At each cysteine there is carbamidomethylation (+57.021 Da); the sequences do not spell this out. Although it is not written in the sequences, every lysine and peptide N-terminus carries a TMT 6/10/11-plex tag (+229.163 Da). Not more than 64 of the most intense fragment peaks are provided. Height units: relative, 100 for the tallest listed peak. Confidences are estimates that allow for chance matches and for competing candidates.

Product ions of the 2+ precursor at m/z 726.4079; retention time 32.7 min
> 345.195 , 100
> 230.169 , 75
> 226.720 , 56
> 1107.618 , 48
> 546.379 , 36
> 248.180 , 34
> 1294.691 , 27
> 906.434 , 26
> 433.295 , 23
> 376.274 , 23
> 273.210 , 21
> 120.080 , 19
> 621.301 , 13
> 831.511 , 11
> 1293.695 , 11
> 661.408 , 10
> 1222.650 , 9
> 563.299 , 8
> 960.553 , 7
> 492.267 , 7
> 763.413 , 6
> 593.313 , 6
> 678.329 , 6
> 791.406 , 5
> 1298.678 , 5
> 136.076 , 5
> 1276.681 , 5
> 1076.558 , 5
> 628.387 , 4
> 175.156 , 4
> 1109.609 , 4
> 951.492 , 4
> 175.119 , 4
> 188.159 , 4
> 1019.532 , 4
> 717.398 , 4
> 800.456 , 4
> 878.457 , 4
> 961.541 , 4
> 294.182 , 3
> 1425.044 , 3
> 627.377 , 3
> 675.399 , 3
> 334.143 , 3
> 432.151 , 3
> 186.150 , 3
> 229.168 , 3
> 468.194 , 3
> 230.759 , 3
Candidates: {"N[Deamidated]FEGLDLGK": 0.99}
PTMs: deamidation on N1
Molecular formula: C60[13C]8H108N12[15N]2O20
Calculated monoisotopic mass: 1450.8073 Da
Mass error: -4.2 ppm
Matched intensity: 64%
Measured neutral mass: 1450.801 Da
Annotated peaks: [(120.08, "immonium F"), (230.17, "whole tag"), (334.14, "int. FEG"), (345.20, "b1"), (376.27, "y1"), (433.30, "y2"), (492.27, "b2"), (546.38, "y3"), (593.31, "a3"), (621.30, "b3"), (661.41, "y4"), (678.33, "b4"), (717.40, "precursor-H2O^2"), (763.41, "a5"), (791.41, "b5"), (831.51, "y6"), (906.43, "b6"), (960.55, "y7"), (961.54, "y7 isotope"), (1019.53, "b7"), (1107.62, "y8")]

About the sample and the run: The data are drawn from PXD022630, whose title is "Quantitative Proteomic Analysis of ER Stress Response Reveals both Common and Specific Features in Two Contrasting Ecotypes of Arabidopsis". Source species: Arabidopsis thaliana. The sample: material: whole seedlings. Proteins were digested with trypsin. These are HCD spectra acquired on Q Exactive.